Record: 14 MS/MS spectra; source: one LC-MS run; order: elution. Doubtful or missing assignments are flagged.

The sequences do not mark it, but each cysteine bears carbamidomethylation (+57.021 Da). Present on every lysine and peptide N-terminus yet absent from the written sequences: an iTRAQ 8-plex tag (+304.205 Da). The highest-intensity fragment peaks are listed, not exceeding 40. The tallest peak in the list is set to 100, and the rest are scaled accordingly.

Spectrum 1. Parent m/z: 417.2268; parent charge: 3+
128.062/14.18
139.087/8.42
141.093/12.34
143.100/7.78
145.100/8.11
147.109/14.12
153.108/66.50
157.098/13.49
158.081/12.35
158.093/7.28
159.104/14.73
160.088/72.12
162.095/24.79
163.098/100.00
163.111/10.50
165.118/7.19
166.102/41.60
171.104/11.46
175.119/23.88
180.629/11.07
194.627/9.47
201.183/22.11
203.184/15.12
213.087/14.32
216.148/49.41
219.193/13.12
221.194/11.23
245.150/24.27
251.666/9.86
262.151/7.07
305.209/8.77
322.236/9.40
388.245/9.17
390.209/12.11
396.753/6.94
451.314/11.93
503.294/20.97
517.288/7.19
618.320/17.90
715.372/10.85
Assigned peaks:
| m/z | ion |
|---|---|
| 175.119 | y1+ |
| 503.294 | y4+ |
| 618.320 | y5+ |
| 390.209 | y3+ |
| 715.372 | y6+ |
| 158.093 | y1-NH3+ |
| 517.288 | b2-H2O+ |
| 262.151 | y2+ |
Ranking: {"TEPDIQSR": "very likely, 90%"}
Modifications: only the fixed ones
Chemical formula: C45[13C]7H88N15[15N]O19
Precursor error: -2.5 ppm

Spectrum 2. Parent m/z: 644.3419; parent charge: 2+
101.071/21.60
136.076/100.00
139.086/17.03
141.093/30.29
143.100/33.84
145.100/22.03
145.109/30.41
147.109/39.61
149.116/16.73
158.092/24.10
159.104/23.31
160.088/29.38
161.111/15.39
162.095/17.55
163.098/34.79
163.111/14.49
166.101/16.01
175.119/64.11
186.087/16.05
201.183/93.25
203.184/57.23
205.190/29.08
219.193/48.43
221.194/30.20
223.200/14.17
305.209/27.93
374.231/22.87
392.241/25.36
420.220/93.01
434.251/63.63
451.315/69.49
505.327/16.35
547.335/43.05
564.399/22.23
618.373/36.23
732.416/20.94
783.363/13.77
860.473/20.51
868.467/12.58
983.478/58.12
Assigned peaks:
| m/z | ion |
|---|---|
| 420.220 | y4+ |
| 175.119 | y1+ |
| 392.241 | b1+ |
| 158.092 | y1-NH3+ |
| 505.327 | b2+ |
| 783.363 | y7+ |
| 868.467 | b5+ |
Ranking: {"SLFTDASSR": "very likely, 95%"}
Modifications: only the fixed ones
Chemical formula: C48[13C]7H90N15[15N]O19
Precursor error: -6.3 ppm

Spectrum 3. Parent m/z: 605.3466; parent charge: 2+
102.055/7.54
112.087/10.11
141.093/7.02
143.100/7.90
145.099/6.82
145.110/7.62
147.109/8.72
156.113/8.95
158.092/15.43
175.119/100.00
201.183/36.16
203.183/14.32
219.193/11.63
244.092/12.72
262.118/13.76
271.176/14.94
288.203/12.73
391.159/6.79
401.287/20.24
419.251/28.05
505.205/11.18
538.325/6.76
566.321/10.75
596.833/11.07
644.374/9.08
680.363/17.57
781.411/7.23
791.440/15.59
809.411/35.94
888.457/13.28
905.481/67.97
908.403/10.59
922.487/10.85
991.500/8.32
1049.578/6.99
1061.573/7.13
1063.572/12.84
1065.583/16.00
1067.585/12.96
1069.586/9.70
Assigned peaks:
| m/z | ion |
|---|---|
| 175.119 | y1+ |
| 905.481 | b5-NH3+ |
| 809.411 | b4+ |
| 419.251 | b1+ |
| 401.287 | y3+ |
| 680.363 | b3+ |
| 791.440 | y6+ |
| 158.092 | y1-NH3+ |
| 271.176 | y2-NH3+ |
| 262.118 | internal-FN |
| 288.203 | y2+ |
| 244.092 | internal-NE |
| 596.833 | precursor-NH3++ |
| 922.487 | b5+ |
| 566.321 | b2+ |
| 112.087 | immonium R-NH3 |
| 644.374 | y5+ |
| 102.055 | immonium E |
| 781.411 | a4+ |
| 391.159 | internal-FNE |
| 538.325 | a2+ |
Ranking: {"NFNEILR": "likely, 75%", "NFNELLR": "long shot, 25%"}
The I/L forms fit the peaks equally well.

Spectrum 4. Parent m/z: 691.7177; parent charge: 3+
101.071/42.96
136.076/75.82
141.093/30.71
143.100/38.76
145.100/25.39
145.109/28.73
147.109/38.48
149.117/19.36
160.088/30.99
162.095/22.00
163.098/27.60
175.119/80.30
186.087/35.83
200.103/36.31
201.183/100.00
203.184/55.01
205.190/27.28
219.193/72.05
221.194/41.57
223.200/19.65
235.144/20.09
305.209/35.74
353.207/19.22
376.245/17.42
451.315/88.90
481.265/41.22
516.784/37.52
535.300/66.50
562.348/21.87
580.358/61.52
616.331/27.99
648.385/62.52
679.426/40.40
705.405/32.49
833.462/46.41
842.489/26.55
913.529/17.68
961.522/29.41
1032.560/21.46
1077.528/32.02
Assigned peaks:
| m/z | ion |
|---|---|
| 451.315 | y1+ |
| 136.076 | immonium Y |
| 535.300 | b2+ |
| 648.385 | b3+ |
| 580.358 | y2+ |
| 833.462 | b5+ |
| 101.071 | immonium Q |
| 679.426 | y3+ |
| 305.209 | cleaved tag |
| 705.405 | b4+ |
| 961.522 | b6+ |
| 842.489 | y4+ |
| 562.348 | y2-H2O+ |
| 1032.560 | b7+ |
| 913.529 | y5+ |
Ranking: {"TELGQQAQAYVEK": "near certain, 99%"}
Modifications: only the fixed ones
Chemical formula: C77[13C]14H149N23[15N]2O29
Precursor error: -2.4 ppm

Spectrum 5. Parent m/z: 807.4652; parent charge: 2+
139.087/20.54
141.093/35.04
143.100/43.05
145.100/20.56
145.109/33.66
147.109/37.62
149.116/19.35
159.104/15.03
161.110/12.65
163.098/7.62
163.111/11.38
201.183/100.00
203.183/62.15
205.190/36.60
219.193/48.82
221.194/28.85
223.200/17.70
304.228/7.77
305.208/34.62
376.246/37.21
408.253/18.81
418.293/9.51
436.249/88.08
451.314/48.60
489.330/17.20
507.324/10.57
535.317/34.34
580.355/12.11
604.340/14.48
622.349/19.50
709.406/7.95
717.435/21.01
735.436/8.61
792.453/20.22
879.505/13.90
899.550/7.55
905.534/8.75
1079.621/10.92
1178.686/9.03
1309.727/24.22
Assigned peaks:
| m/z | ion |
|---|---|
| 436.249 | b1+ |
| 451.314 | y1+ |
| 305.208 | cleaved tag |
| 535.317 | b2+ |
| 717.435 | b4-H2O+ |
| 792.453 | b5+ |
| 622.349 | b3+ |
| 408.253 | a1+ |
| 604.340 | b3-H2O+ |
| 879.505 | y5+ |
| 580.355 | y2+ |
| 1079.621 | y7+ |
| 507.324 | a2+ |
| 1178.686 | y8+ |
| 905.534 | b6+ |
| 735.436 | b4+ |
| 709.406 | y3+ |
Ranking: {"MVSLGLEEK": "very likely, 90%"}
Modifications: only the fixed ones
Chemical formula: C57[13C]14H124N16[15N]2O21S
Precursor error: -10.0 ppm

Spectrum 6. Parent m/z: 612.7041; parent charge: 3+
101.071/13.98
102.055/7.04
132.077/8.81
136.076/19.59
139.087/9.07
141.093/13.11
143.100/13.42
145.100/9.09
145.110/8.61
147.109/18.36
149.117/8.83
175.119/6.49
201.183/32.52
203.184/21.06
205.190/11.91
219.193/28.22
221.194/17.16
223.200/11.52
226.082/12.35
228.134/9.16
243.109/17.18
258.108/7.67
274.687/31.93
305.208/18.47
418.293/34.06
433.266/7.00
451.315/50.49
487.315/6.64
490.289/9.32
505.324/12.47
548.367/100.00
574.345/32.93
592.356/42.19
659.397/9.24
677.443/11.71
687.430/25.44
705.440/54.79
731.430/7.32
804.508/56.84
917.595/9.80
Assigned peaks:
| m/z | ion |
|---|---|
| 548.367 | y2+ |
| 804.508 | b5+ |
| 705.440 | b4+ |
| 451.315 | y1+ |
| 592.356 | b3+ |
| 418.293 | b1+ |
| 574.345 | b3-H2O+ |
| 274.687 | y2++ |
| 687.430 | b4-H2O+ |
| 305.208 | cleaved tag |
| 243.109 | internal-NQ |
| 101.071 | immonium Q |
| 505.324 | b2+ |
| 677.443 | a4+ |
| 917.595 | b6+ |
| 659.397 | y3-H2O+ |
| 228.134 | internal-LN |
| 258.108 | internal-QE |
| 102.055 | immonium E |
| 487.315 | b2-H2O+ |
Ranking: {"LSSIVLNQEPK": "near certain, 99%"}
Modifications: only the fixed ones
Chemical formula: C68[13C]14H142N20[15N]2O24
Precursor error: -4.0 ppm

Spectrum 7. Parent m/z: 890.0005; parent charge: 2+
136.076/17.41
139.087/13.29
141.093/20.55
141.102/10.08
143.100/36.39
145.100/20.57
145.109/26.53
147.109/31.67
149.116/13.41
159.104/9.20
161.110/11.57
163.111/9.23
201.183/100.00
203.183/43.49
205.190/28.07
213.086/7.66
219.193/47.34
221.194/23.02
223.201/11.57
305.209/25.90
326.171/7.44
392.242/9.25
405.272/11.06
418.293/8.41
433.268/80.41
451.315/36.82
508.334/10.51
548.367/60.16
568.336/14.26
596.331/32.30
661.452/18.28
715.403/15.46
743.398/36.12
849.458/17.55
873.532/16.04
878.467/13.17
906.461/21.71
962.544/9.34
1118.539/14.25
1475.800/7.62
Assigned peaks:
| m/z | ion |
|---|---|
| 433.268 | b1+ |
| 548.367 | y2+ |
| 451.315 | y1+ |
| 743.398 | b3+ |
| 596.331 | b2+ |
| 305.209 | cleaved tag |
| 906.461 | b4+ |
| 661.452 | y3+ |
| 136.076 | immonium Y |
| 873.532 | y5+ |
| 715.403 | a3+ |
| 568.336 | a2+ |
| 1118.539 | b6+ |
| 878.467 | a4+ |
| 405.272 | a1+ |
| 326.171 | internal-PDL |
Ranking: {"QYFYPDLPK": "near certain, 99%"}
Modifications: only the fixed ones
Chemical formula: C72[13C]14H127N17[15N]2O21
Precursor error: +0.0 ppm

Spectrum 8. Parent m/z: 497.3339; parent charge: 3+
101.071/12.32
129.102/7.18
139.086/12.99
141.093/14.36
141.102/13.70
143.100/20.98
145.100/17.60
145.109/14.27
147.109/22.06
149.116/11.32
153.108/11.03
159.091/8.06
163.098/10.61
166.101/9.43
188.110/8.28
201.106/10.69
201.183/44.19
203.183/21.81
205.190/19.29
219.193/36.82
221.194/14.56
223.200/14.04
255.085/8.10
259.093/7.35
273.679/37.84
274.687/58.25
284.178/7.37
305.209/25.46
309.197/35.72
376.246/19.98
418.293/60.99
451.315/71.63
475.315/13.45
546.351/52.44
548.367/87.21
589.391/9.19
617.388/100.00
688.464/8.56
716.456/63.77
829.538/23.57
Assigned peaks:
| m/z | ion |
|---|---|
| 548.367 | y2+ |
| 451.315 | y1+ |
| 716.456 | b4+ |
| 274.687 | y2++ |
| 305.209 | cleaved tag |
| 829.538 | b5+ |
| 688.464 | a4+ |
Ranking: {"NLAILLPK": "very likely, 90%"}
Modifications: only the fixed ones
Chemical formula: C56[13C]14H124N16[15N]2O16
Precursor error: -3.6 ppm

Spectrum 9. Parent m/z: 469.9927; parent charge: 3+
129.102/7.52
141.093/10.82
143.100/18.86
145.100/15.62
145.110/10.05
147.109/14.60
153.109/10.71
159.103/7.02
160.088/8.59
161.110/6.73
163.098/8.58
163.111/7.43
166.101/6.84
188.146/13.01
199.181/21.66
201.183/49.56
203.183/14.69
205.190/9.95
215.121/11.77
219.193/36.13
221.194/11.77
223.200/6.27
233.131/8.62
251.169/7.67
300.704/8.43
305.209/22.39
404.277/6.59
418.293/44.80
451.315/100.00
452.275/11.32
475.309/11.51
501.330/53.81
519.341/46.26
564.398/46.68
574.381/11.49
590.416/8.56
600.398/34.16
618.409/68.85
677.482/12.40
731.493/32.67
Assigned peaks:
| m/z | ion |
|---|---|
| 451.315 | y1+ |
| 618.409 | b3+ |
| 501.330 | b2-H2O+ |
| 564.398 | y2+ |
| 519.341 | b2+ |
| 418.293 | b1+ |
| 600.398 | b3-H2O+ |
| 731.493 | b4+ |
| 305.209 | cleaved tag |
| 677.482 | y3+ |
| 590.416 | a3+ |
Ranking: {"LTVIIIK": "very likely, 90%"}
Modifications: only the fixed ones
Chemical formula: C53[13C]14H122N14[15N]2O15
Precursor error: -8.7 ppm

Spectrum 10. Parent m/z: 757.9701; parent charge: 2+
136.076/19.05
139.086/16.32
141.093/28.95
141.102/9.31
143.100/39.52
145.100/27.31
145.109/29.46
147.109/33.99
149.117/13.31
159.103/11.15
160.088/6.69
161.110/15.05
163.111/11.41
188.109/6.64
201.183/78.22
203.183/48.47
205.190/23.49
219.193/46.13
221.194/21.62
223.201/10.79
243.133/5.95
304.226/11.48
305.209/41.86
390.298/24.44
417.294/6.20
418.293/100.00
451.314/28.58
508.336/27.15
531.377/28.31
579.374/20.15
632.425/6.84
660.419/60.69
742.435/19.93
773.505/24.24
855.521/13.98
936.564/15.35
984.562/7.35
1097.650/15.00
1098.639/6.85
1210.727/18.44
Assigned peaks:
| m/z | ion |
|---|---|
| 418.293 | b1+ |
| 660.419 | b3+ |
| 305.209 | cleaved tag |
| 451.314 | y1+ |
| 531.377 | b2+ |
| 508.336 | y2+ |
| 390.298 | a1+ |
| 773.505 | b4+ |
| 579.374 | y3+ |
| 742.435 | y4+ |
| 136.076 | immonium Y |
| 936.564 | b5+ |
| 1097.650 | y7+ |
| 855.521 | y5+ |
| 984.562 | y6+ |
| 632.425 | a3+ |
| 243.133 | internal-LE |
Ranking: {"ILEIYAGK": "near certain, 99%"}
Modifications: only the fixed ones
Chemical formula: C57[13C]14H119N15[15N]2O18
Precursor error: -4.8 ppm

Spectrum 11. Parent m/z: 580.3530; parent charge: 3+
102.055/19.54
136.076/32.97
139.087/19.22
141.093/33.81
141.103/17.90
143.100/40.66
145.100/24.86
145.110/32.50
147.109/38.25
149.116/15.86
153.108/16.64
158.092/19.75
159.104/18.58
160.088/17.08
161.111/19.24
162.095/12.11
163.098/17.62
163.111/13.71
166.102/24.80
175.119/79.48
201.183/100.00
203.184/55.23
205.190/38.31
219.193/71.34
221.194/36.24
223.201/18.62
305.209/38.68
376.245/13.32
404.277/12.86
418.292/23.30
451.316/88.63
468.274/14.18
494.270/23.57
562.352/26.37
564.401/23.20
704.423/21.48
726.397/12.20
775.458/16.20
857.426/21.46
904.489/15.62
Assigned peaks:
| m/z | ion |
|---|---|
| 451.316 | y1+ |
| 305.209 | cleaved tag |
| 564.401 | y2+ |
| 704.423 | b4+ |
| 102.055 | immonium E |
| 775.458 | b5+ |
Ranking: {"QSLAAEISALK": "very likely, 90%"}
Modifications: only the fixed ones
Chemical formula: C63[13C]14H135N19[15N]2O23
Precursor error: -4.5 ppm

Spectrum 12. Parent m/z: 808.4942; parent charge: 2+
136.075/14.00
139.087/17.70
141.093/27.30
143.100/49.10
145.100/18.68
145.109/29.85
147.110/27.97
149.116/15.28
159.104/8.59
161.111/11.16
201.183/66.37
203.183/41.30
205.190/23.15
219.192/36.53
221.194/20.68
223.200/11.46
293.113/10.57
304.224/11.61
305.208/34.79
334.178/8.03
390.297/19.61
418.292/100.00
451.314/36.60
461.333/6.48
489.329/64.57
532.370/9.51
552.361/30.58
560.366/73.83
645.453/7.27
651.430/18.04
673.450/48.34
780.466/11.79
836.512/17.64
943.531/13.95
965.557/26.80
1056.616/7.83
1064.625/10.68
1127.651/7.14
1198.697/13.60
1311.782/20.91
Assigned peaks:
| m/z | ion |
|---|---|
| 418.292 | b1+ |
| 560.366 | b3+ |
| 489.329 | b2+ |
| 673.450 | b4+ |
| 451.314 | y1+ |
| 305.208 | cleaved tag |
| 552.361 | y2+ |
| 965.557 | b6+ |
| 390.297 | a1+ |
| 651.430 | y3+ |
| 836.512 | b5+ |
| 136.075 | immonium Y |
| 943.531 | y5+ |
| 1198.697 | y8+ |
| 780.466 | y4+ |
| 1064.625 | b7+ |
| 293.113 | internal-YE |
| 532.370 | a3+ |
| 1056.616 | y6+ |
| 645.453 | a4+ |
| 1127.651 | y7+ |
| 461.333 | a2+ |
Ranking: {"LAALYEVTK": "near certain, 99%"}
Modifications: only the fixed ones
Chemical formula: C61[13C]14H126N16[15N]2O20
Precursor error: -4.2 ppm

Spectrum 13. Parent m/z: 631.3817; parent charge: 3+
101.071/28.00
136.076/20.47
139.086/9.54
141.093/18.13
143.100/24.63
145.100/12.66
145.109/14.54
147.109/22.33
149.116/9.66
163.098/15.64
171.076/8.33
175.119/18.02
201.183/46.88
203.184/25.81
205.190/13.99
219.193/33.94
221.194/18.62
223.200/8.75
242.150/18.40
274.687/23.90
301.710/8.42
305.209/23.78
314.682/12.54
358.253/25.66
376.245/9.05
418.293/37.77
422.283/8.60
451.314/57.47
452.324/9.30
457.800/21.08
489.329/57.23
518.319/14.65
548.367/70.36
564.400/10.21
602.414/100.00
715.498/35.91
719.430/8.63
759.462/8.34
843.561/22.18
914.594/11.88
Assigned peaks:
| m/z | ion |
|---|---|
| 602.414 | b3+ |
| 548.367 | y2+ |
| 451.314 | y1+ |
| 489.329 | b2+ |
| 418.293 | b1+ |
| 715.498 | b4+ |
| 101.071 | immonium Q |
| 274.687 | y2++ |
| 305.209 | cleaved tag |
| 843.561 | b5+ |
| 242.150 | internal-LQ |
| 914.594 | b6+ |
| 719.430 | y4+ |
Ranking: {"LALLQAATSGNPK": "near certain, 99%"}
Modifications: only the fixed ones
Chemical formula: C70[13C]14H146N22[15N]2O24
Precursor error: -6.3 ppm

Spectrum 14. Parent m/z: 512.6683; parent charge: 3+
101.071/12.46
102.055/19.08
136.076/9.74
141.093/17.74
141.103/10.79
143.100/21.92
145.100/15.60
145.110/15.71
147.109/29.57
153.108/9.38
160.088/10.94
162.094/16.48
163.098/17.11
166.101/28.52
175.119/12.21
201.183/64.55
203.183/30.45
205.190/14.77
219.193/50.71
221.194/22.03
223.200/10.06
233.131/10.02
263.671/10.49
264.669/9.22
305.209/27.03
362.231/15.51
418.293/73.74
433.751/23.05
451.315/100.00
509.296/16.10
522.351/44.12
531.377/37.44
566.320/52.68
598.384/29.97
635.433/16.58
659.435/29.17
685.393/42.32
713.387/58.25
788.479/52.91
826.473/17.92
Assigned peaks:
| m/z | ion |
|---|---|
| 451.315 | y1+ |
| 418.293 | b1+ |
| 788.479 | b4+ |
| 522.351 | y2+ |
| 531.377 | b2+ |
| 659.435 | b3+ |
| 305.209 | cleaved tag |
| 102.055 | immonium E |
| 635.433 | y3+ |
| 101.071 | immonium Q |
Ranking: {"LLQELLAK": "near certain, 99%"}
Modifications: only the fixed ones
Chemical formula: C57[13C]14H126N16[15N]2O18
Precursor error: -5.0 ppm

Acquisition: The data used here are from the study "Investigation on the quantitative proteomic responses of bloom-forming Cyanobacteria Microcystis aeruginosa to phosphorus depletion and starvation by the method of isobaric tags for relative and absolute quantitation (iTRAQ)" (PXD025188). This sample is of Microcystis aeruginosa origin. Experimental condition: strain: FACHB-905; material: cells; medium: BG-11 with varied phosphorus; time: 7 days; mixed conditions: phosphorus 5.4 mg/L (2 replicates), 0.054 mg/L (3 replicates), 0 mg/L (3 replicates); fraction: SCX fraction 6. Digestion protease: trypsin. The peptide ions were fragmented by HCD; the mass spectrometer was Q Exactive HF.